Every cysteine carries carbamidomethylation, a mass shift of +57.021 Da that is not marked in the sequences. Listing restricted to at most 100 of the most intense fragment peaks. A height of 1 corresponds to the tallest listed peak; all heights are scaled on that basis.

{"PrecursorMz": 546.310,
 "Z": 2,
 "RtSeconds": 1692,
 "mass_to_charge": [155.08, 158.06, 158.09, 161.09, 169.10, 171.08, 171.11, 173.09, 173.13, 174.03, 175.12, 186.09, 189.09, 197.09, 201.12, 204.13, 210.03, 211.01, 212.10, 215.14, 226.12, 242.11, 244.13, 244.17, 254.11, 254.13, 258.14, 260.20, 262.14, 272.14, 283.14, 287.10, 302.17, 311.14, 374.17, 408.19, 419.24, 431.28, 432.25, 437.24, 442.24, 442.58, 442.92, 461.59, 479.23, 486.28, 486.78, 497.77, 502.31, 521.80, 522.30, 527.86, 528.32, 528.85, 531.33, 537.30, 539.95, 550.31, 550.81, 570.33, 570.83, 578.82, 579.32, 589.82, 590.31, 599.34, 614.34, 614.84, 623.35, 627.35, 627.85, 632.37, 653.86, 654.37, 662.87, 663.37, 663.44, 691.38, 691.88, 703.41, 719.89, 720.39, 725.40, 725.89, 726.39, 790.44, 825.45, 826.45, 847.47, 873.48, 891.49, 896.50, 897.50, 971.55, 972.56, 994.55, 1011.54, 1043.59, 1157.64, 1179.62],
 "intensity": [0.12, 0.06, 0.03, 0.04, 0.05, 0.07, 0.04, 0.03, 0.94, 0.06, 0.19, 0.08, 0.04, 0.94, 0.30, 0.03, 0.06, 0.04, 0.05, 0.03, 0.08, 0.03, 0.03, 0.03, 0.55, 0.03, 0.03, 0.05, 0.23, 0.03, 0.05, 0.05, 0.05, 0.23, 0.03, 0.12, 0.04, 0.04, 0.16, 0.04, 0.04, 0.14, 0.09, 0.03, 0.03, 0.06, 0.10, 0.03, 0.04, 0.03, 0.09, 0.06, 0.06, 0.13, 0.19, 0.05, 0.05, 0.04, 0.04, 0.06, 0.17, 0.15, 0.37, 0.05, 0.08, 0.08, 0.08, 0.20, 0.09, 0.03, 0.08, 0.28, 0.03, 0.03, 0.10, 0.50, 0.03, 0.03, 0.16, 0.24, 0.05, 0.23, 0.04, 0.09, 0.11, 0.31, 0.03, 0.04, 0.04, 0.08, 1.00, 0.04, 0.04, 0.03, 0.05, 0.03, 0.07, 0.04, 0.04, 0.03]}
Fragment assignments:
  158.09 y1-NH3
  173.13 a2
  175.12 y1
  201.12 b2
  258.14 internal-GTV
  302.17 b3
  437.24 y9-H2O(2+)
  486.78 y10-H2O(2+)
  531.33 y5
  537.30 precursor-H2O(2+)
  632.37 y6
  703.41 y7
  790.44 y8
  873.48 y9-H2O
  891.49 y9
  972.56 y10-H2O
Best match: TVTSATGTVVR
P(correct): 0.90
Modifications: none; Theoretical neutral mass: 1090.5982 Da; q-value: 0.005; Taxon: Chlamydomonas reinhardtii; Neutral mass: 1090.605 Da; Termini: one end was not made by the enzyme

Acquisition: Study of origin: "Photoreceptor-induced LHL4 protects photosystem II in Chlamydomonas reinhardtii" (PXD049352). Organism(s): Chlamydomonas reinhardtii. Protein digestion was performed with trypsin. Instrument: Orbitrap Exploris 480.